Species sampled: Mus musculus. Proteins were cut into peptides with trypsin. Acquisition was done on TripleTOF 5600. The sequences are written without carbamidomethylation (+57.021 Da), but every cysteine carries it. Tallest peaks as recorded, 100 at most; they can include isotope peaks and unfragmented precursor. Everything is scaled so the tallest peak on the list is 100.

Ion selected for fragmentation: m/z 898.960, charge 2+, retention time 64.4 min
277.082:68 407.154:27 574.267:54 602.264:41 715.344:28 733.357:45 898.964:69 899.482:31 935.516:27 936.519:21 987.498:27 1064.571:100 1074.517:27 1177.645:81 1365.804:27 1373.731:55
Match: EM(+15.99)FPVIEQYGDILVK
Certainty: 0.90
Chemical formula: C83H129N17O25S; Bonds covered: 4 of 14; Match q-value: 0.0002; Precursor neutral mass: 1795.905 Da; Order not shown by the fragments: E1-M2, F3-V5, Q8-K15
Peaks accounted for: y9 1064.571, y10 1177.645, precursor^2 898.964, b2 277.082, b6 733.357, b5-18 602.264, b6-18 715.344, y8 935.516, y8+i 936.519